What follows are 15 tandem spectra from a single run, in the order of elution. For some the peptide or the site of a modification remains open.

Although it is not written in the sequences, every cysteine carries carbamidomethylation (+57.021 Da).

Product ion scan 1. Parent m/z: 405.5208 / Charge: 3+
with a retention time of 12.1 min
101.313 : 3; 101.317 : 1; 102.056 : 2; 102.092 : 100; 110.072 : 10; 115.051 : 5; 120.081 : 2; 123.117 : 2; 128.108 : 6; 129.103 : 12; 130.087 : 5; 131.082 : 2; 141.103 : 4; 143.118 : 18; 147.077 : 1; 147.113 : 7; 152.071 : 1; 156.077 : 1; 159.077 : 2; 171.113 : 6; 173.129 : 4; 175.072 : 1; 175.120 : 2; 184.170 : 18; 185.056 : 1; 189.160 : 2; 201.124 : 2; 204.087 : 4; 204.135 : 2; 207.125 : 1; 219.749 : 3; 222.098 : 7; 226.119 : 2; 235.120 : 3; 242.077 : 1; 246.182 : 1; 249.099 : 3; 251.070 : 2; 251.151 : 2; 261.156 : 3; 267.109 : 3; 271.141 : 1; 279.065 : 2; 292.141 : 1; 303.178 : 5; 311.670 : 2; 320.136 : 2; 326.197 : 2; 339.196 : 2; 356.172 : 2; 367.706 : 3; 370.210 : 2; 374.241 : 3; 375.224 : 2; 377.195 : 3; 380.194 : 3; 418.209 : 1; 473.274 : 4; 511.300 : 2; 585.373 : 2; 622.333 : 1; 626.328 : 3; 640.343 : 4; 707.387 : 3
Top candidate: unassigned

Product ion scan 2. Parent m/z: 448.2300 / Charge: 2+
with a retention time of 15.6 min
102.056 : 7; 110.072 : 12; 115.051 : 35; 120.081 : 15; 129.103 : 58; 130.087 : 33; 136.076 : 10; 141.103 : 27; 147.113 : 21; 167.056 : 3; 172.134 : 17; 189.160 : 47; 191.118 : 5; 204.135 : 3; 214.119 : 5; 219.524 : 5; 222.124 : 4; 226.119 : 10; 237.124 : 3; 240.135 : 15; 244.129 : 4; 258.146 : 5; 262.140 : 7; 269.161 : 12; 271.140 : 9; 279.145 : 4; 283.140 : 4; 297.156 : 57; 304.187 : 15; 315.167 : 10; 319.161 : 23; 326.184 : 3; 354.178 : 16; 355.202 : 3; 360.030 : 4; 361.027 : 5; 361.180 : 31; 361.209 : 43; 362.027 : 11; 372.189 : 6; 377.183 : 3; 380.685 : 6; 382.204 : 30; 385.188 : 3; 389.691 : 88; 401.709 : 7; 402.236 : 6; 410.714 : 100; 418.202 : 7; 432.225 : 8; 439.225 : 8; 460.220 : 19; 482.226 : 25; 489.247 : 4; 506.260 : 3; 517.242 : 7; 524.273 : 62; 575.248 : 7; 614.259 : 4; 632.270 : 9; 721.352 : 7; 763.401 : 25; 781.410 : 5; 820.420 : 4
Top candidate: none found

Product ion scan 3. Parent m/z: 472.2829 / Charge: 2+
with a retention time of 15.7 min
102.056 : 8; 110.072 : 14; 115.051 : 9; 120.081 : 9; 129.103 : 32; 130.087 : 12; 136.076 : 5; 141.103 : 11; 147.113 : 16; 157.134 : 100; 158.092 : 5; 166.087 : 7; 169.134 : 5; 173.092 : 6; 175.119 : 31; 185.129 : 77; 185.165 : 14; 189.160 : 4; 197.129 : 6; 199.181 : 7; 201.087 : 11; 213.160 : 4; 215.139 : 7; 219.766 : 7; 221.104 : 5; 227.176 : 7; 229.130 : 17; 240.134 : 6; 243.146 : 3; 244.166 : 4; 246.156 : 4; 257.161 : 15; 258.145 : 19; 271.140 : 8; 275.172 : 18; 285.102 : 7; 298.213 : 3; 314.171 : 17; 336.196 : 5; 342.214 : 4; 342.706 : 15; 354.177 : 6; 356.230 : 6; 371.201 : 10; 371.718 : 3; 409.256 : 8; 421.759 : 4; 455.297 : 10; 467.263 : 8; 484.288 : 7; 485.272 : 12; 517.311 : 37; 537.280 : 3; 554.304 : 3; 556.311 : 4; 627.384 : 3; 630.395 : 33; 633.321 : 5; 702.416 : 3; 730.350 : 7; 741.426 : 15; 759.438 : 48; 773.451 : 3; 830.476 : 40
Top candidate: LAELK(gg)QK - very likely, 95%
Modified residues: a diglycine remnant of ubiquitin on K5 | Explained intensity: 64%
Fragment ions: 102.056: immonium E; 129.103: y1-H2O; 130.087: y1-NH3; 147.113: y1; 157.134: a2; 173.092: AE-CO internal; 185.129: b2; 201.087: AE internal; 257.161: y2-H2O; 258.145: y2-NH3; 275.172: y2; 314.171: b3; 356.230: LK(gg) internal; 467.263: ELK(gg)-H2O internal; 484.288: LK(gg)Q internal; 485.272: ELK(gg) internal; 517.311: y3; 556.311: AELK(gg) internal; 630.395: y4; 741.426: y5-H2O; 759.438: y5; 830.476: y6

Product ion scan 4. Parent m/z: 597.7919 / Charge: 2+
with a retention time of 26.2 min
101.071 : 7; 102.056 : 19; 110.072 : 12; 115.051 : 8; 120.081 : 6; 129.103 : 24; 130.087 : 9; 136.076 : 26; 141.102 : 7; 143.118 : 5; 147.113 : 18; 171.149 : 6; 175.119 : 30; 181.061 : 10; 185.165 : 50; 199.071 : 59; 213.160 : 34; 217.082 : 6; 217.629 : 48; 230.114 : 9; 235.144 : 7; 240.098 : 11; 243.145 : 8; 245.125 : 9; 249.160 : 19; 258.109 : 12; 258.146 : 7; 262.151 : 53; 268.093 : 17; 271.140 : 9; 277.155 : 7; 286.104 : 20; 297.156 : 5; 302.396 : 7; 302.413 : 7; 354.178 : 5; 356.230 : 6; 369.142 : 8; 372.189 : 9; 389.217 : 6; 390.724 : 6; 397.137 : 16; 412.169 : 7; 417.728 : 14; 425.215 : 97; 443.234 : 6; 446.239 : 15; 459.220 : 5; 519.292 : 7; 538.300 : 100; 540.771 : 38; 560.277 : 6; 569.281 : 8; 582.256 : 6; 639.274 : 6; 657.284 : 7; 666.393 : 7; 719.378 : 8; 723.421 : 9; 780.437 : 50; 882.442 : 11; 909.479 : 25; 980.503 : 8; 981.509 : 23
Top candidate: no reliable match

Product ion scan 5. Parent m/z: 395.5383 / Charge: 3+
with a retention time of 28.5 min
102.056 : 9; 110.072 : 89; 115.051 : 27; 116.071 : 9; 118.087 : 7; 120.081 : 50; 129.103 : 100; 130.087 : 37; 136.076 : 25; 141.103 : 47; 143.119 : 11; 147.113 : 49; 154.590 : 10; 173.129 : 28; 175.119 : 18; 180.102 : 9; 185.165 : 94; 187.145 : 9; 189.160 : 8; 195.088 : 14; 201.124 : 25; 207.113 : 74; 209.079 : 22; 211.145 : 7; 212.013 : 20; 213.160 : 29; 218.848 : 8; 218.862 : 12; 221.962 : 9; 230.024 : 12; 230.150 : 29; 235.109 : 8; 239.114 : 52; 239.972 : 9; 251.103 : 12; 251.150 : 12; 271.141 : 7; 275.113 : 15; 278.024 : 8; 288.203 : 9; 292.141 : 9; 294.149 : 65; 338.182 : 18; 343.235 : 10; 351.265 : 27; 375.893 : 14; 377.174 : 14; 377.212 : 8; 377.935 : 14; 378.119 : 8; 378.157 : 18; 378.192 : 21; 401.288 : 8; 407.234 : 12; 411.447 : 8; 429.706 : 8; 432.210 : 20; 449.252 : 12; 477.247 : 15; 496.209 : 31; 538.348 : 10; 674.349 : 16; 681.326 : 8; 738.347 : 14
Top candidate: VLSFK(gg)SDM(ox)K - likely, 75% / anything else - long shot, 25%
Fragment ions: 120.081: immonium F; 129.103: y1-H2O; 130.087: y1-NH3; 147.113: y1; 185.165: a2; 213.160: b2; 230.150: y2-CH4SO; 294.149: y2; 432.210: y4-CH4SO; 477.247: SFK(gg) internal; 496.209: y4; 674.349: y5-CH4SO; 738.347: y5

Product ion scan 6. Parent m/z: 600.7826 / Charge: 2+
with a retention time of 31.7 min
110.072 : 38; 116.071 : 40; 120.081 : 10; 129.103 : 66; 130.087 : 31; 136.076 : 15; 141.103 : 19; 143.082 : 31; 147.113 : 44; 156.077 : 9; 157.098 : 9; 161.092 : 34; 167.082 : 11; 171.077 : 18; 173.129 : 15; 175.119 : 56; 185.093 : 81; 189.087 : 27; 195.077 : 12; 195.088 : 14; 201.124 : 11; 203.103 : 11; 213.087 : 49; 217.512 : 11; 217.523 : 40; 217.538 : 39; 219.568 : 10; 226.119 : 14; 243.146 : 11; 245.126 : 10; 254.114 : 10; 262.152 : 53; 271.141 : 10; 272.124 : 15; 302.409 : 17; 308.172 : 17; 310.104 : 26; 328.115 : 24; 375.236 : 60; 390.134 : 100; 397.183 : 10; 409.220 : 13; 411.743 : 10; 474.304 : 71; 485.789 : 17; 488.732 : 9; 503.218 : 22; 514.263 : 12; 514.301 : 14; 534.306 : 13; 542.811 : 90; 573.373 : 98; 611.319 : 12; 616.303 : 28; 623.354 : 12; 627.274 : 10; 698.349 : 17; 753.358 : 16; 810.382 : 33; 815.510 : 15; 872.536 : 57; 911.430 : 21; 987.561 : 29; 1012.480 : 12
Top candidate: no peptide assigned

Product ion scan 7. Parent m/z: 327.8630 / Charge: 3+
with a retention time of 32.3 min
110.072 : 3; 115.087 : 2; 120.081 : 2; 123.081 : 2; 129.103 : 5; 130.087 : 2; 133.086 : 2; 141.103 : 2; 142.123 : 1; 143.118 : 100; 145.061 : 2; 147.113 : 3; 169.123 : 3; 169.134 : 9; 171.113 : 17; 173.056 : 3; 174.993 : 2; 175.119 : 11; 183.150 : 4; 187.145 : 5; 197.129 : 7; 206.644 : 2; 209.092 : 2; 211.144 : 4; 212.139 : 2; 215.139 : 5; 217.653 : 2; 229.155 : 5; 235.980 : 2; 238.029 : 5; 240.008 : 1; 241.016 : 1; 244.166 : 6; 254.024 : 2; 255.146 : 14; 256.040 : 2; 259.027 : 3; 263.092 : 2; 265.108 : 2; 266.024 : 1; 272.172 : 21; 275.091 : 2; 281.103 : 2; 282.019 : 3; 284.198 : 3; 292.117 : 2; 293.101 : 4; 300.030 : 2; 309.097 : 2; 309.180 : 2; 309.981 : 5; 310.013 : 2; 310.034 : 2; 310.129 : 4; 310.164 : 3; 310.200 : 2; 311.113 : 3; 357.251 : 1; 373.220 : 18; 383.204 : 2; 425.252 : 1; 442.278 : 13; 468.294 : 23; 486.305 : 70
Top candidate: DGK(gg)PLLPK - toss-up, 60% / anything else - toss-up, 40%
Fragment ions: 129.103: y1-H2O; 130.087: y1-NH3; 145.061: a2; 147.113: y1; 173.056: b2; 244.166: y2; 284.198: y5^2+; 357.251: y3

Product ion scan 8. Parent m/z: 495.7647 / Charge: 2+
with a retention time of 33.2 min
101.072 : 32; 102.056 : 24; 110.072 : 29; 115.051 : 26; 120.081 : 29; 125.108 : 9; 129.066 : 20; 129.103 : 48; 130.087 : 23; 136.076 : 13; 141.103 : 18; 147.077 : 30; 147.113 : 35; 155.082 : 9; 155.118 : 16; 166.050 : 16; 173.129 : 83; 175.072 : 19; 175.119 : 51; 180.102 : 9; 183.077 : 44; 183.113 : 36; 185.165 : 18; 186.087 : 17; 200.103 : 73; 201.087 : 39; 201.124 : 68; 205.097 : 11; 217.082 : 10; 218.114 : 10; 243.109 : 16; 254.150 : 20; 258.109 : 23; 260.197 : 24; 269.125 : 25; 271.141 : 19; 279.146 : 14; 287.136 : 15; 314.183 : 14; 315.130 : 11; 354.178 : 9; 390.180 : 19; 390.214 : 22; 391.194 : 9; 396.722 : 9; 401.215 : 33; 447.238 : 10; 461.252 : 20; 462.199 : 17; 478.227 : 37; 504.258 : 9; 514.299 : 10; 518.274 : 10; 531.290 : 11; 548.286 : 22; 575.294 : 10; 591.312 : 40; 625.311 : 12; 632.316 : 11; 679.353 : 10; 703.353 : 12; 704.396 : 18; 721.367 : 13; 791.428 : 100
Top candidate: AQSLLSTDR - very likely, 95%
Modified residues: none | Explained intensity: 29%
Fragment ions: 101.072: immonium Q; 175.119: y1; 183.077: b2-NH3; 200.103: b2; 269.125: b3-H2O; 287.136: b3; 391.194: y3; 478.227: y4; 591.312: y5; 704.396: y6; 791.428: y7

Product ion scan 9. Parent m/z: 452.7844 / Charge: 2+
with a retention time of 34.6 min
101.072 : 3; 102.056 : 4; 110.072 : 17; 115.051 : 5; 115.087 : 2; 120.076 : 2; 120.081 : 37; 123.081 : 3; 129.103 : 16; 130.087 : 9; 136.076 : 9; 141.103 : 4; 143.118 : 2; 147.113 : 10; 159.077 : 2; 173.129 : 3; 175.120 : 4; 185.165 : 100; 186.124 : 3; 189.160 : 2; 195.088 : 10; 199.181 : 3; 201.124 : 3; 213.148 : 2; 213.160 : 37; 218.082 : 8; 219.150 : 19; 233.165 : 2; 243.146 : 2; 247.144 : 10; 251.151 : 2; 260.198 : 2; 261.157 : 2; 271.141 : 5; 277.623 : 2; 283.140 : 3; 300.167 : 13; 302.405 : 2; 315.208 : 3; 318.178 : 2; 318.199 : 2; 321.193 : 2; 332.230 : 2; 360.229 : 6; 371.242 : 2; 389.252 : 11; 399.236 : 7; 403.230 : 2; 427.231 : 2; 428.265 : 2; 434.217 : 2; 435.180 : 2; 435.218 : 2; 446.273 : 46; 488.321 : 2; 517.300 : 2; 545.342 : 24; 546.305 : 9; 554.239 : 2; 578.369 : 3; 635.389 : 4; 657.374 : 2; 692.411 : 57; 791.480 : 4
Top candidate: LVFVGK(gg)K - very likely, 95%
Modified residues: a diglycine remnant of ubiquitin on K6 | Explained intensity: 75%
Fragment ions: 120.081: immonium F; 129.103: y1-H2O; 130.087: y1-NH3; 147.113: y1; 185.165: a2; 213.160: b2; 219.150: VF-CO internal; 247.144: VF internal; 300.167: GK(gg) internal; 332.230: a3; 360.229: b3; 371.242: y2-H2O; 389.252: y2; 399.236: VGK(gg) internal; 428.265: y3-H2O; 446.273: y3; 545.342: y4; 546.305: FVGK(gg) internal; 692.411: y5; 791.480: y6

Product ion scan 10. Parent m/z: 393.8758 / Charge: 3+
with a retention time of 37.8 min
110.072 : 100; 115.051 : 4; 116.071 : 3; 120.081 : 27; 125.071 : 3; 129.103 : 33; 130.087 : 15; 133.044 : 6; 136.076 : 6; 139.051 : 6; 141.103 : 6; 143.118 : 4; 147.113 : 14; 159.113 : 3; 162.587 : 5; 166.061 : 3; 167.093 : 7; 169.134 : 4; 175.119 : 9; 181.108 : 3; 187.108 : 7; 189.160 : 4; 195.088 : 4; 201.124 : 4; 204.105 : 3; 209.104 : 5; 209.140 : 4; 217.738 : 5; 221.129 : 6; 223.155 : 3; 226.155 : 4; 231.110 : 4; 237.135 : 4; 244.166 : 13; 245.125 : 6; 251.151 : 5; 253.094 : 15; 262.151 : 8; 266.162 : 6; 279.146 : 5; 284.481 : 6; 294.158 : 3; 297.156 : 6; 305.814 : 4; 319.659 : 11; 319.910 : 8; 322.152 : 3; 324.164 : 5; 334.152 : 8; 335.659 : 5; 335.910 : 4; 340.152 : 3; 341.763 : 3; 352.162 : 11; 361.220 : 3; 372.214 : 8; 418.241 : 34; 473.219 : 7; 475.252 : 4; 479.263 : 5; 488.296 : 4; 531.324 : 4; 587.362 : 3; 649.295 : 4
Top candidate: SK(gg)DGFLGVSR - likely, 80% / anything else - long shot, 20%
Fragment ions: 120.081: immonium F; 175.119: y1; 245.125: y2-NH3; 262.151: y2; 361.220: y3; 418.241: y4; 531.324: y5; 649.295: b5

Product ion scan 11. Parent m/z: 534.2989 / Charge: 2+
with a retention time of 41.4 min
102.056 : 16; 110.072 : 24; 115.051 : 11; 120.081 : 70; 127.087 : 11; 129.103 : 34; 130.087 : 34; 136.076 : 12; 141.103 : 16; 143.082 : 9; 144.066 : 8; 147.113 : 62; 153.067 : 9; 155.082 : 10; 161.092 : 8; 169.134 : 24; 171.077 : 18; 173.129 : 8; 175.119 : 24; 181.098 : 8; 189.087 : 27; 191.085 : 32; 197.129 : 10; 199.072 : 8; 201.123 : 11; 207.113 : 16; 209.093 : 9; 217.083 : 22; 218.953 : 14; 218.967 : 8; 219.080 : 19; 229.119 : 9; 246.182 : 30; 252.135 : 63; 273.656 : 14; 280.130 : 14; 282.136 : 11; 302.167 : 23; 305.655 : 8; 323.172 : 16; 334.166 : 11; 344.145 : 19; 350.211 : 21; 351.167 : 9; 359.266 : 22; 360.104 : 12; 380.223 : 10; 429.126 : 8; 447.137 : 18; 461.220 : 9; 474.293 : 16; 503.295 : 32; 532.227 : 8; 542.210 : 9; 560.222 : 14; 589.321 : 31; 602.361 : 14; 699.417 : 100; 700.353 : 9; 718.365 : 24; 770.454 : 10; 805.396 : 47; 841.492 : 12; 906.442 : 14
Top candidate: EPAAPVSIQR - very likely, 95%
Modified residues: none | Explained intensity: 21%
Fragment ions: 102.056: a1; 175.119: y1; 209.093: b2-H2O; 280.130: b3-H2O; 350.211: y6^2+; 351.167: b4-H2O; 503.295: y4; 602.361: y5; 699.417: y6; 770.454: y7; 841.492: y8

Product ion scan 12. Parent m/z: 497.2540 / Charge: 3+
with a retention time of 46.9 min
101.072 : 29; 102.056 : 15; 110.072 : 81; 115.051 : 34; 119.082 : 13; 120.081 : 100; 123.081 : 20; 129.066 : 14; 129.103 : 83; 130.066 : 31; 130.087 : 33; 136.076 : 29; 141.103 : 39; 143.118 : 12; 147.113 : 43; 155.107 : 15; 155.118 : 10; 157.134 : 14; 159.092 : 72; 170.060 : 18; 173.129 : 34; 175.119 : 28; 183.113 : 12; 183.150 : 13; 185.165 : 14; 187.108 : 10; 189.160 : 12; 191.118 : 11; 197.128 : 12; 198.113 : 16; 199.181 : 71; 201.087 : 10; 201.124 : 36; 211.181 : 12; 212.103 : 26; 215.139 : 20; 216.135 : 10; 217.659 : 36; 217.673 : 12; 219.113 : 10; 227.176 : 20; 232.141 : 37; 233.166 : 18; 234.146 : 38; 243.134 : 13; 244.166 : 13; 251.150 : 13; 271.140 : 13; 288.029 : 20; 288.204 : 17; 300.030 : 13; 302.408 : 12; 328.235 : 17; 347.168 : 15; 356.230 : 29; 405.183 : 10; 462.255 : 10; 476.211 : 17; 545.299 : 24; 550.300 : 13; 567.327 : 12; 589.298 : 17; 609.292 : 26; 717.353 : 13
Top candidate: K(gg)LPNWQM(ox)EVSK - very likely, 90%
Modified residues: a diglycine remnant of ubiquitin on K1 and oxidation on M7 | Explained intensity: 29%
Fragment ions: 101.072: immonium Q; 102.056: immonium E; 129.103: y1-H2O; 130.087: y1-NH3; 147.113: y1; 159.092: immonium W; 216.135: y2-H2O; 234.146: y2; 328.235: a2; 356.230: b2; 462.255: y4; 545.299: y5-CH4SO; 550.300: b4-NH3; 567.327: b4; 609.292: y5

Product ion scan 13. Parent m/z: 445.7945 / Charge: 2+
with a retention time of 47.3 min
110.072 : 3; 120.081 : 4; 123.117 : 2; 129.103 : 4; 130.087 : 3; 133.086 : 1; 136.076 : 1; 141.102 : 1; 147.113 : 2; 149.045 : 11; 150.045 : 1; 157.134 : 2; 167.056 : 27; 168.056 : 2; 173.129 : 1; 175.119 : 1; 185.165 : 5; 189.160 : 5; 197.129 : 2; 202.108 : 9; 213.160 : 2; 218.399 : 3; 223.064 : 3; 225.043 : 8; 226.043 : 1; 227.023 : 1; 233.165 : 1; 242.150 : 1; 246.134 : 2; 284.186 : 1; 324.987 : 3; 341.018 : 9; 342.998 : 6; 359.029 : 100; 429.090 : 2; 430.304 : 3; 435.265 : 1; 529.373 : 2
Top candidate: no peptide assigned

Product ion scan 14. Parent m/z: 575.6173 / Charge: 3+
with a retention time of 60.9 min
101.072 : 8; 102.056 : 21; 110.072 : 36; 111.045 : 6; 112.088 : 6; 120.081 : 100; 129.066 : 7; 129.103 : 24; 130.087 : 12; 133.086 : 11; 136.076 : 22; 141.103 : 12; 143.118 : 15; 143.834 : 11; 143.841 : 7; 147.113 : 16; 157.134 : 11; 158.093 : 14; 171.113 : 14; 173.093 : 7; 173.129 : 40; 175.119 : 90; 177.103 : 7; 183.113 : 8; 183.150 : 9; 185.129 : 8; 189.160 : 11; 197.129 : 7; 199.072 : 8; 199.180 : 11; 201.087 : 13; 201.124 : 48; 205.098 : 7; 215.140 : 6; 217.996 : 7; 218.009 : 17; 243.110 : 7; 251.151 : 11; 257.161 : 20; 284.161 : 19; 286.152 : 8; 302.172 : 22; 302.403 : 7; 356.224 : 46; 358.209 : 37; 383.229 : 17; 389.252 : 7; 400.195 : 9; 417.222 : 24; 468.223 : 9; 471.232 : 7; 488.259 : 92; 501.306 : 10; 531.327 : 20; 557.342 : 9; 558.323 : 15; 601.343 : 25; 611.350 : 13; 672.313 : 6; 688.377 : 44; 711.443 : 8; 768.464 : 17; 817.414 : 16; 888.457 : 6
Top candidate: EGGK(gg)FGFAESIANQR - near certain, 99%
Modified residues: a diglycine remnant of ubiquitin on K4 | Explained intensity: 41%
Fragment ions: 101.072: immonium Q; 102.056: a1; 112.088: immonium R-NH3; 120.081: immonium F; 158.093: y1-NH3; 175.119: y1; 286.152: y2-NH3; 400.195: y3-NH3; 417.222: y3; 468.223: b4-H2O; 471.232: y4-NH3; 488.259: y4; 601.343: y5; 672.313: b6-H2O; 688.377: y6; 817.414: y7; 888.457: y8

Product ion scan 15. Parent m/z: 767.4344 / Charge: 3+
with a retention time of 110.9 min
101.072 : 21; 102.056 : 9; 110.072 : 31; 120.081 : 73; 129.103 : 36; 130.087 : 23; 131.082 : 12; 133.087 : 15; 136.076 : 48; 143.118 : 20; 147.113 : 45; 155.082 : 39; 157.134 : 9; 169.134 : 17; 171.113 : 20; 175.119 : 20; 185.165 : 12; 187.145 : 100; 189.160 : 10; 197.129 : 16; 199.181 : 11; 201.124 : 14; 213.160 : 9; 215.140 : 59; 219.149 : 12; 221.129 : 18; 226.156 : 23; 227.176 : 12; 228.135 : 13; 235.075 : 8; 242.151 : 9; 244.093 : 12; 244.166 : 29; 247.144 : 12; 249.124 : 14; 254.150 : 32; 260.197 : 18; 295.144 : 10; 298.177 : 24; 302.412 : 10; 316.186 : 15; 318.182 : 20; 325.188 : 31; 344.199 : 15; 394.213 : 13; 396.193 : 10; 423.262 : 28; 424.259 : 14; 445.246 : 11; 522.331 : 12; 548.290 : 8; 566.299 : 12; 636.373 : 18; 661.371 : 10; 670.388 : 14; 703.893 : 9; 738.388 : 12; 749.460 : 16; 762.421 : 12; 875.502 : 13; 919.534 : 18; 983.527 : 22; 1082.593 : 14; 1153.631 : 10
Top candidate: no peptide assigned

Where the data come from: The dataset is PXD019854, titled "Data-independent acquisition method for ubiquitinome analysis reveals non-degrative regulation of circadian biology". Organism: Homo sapiens. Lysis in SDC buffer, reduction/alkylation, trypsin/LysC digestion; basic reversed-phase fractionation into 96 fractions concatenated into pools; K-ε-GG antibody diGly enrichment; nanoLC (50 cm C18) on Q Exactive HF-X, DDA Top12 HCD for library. Sample conditions: strain: U2OS; material: cells; treatment: MG132 (proteasome inhibitor); dose: 10 µM; time: 4 h; medium: DMEM with 10% fetal bovine serum; extract: diGly (K-ε-GG) antibody enrichment; fraction: pool P1. The proteins were cleaved with trypsin. Fragmentation | HCD.